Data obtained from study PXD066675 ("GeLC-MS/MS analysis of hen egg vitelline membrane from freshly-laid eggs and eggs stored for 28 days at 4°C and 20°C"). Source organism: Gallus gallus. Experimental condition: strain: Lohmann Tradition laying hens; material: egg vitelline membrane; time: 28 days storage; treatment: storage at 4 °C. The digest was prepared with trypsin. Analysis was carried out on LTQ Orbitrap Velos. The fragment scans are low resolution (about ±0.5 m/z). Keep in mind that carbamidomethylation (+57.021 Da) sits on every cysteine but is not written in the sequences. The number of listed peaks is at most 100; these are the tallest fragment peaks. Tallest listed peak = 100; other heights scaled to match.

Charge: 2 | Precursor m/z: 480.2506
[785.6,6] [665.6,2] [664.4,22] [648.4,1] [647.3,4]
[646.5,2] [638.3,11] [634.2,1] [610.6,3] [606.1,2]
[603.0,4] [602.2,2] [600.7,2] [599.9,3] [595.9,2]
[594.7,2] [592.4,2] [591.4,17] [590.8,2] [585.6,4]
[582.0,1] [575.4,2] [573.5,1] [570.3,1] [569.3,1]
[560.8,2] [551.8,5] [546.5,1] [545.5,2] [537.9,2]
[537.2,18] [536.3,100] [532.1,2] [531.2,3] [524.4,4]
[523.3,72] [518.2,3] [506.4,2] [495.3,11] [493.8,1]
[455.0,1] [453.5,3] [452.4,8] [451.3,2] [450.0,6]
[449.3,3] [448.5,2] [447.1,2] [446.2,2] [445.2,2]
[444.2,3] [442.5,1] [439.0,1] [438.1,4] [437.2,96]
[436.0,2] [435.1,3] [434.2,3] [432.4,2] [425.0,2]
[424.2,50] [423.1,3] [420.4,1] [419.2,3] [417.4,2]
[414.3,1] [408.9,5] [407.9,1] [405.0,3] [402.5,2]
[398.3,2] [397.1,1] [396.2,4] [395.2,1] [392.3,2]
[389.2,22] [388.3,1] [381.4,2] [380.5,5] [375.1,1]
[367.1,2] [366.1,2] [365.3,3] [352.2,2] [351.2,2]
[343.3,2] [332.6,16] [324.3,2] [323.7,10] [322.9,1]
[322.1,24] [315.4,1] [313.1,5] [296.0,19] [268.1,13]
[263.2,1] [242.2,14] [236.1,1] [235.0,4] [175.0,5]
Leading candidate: [Gln->pyro-Glu]-QAIQVDFR
Probability: 0.99
Lower-ranked matches: n/a
Mods: cyclisation to pyroglutamate on the N-terminus
Elemental formula: C43H66N12O13
Mass error: -0.6 ppm
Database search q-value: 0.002
From protein: Alpha-2-macroglobulin like 1 (A2ML1, A0A8V0ZQ48)
Protein's organism: Gallus gallus
Neutral mass: 958.487 Da
Order taken from the database: Q1-A2
Peak assignments: 536.3: y4+; 437.2: y3+; 523.3: b5+; 424.2: b4+; 322.1: y2+; 664.4: y5+; 389.2: y6++; 296.0: b3+; 537.2: y4+ 13C; 332.6: y5++; 268.1: a3+; 495.3: a5+; 638.3: b6+; 323.7: y5-H2O++; 175.0: y1+; 438.1: y3+ 13C; 647.3: y5-NH3+; 396.2: a4+; 524.4: b5+ 13C; 518.2: y4-H2O+; 419.2: y3-H2O+; 425.0: b4+ 13C; 648.4: y5-NH3+ 13C